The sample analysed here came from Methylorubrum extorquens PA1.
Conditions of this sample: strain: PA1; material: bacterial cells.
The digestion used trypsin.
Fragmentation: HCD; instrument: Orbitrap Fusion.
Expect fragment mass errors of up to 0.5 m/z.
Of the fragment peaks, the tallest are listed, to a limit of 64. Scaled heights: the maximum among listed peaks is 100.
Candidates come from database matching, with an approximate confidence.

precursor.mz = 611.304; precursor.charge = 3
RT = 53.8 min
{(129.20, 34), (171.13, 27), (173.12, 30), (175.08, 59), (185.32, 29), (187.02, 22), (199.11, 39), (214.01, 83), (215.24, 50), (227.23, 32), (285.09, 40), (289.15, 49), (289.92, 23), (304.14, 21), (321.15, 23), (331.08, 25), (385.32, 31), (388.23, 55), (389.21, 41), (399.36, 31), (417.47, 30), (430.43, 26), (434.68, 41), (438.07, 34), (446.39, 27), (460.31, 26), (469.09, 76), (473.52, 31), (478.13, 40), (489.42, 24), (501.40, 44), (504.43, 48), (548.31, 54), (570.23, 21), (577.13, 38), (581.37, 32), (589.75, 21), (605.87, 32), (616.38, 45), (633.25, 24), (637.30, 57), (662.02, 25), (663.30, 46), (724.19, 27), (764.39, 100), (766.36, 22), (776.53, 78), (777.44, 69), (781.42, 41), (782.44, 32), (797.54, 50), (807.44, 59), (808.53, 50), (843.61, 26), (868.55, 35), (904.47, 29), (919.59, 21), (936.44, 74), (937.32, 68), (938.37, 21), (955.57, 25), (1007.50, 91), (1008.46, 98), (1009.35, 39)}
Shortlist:
#1 GANRPTAEASLTDMLER (0.99)
PTMs: none
Chemical formula: C74H126N24O28S
Calculated mass: 1830.8894 Da
Share of listed intensity explained: 18%
Cleavages seen: 9 of 16
Taxon: Methylorubrum extorquens
Order not fixed by the main ion series: G1-A2, N3-A9
Marked peaks:
y6+	764.39
y1+	175.08
y4+	548.31
y5+	663.30
b9++	434.68
b2+	129.20
b8++ or b4+	399.36
y3+	417.47
y15-H2O++	843.61
b10+	955.57
y2+	304.14